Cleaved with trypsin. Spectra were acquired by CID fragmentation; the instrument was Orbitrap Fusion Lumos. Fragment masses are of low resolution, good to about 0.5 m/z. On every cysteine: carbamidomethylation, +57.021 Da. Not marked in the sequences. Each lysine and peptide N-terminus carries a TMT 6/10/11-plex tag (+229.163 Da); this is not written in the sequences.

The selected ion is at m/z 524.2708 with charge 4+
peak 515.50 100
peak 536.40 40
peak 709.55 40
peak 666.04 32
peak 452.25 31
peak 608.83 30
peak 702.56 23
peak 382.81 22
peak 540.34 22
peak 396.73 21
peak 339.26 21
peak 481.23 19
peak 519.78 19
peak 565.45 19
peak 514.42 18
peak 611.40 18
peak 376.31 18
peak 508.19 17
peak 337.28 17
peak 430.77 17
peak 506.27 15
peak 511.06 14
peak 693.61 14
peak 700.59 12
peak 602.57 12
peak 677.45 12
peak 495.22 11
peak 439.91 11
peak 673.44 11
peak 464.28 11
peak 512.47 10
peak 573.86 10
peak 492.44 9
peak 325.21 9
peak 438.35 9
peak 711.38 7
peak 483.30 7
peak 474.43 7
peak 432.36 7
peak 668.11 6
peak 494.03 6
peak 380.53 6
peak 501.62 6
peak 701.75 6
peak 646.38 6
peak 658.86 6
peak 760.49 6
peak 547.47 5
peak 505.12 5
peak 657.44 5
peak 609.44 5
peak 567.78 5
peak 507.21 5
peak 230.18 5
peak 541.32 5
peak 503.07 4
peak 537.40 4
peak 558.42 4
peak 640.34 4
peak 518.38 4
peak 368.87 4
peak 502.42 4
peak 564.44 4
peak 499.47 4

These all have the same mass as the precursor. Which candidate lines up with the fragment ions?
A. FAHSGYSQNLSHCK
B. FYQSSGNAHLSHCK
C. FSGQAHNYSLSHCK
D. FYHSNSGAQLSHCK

D; FYHSNSGAQLSHCK. Ion matches (b and y): 14 for A, 14 for B, 14 for C and 23 for D.

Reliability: 99%
Ion assignments: y1 376.31, y2 536.40, y3 673.44, y3^2 337.28, y4 760.49, y8^2 565.45, y9^2 608.83, y10^2 666.04, y11^2 709.55, b2 540.34, b3 677.45, b3^2 339.26, b4^2 382.81, b5^2 439.91, b8^2 547.47, b9^2 611.40, b10^2 668.11, b11^2 711.38, y2-H2O 518.38, b11-H2O^2 702.56, y2 M+1 537.40, b2 M+1 541.32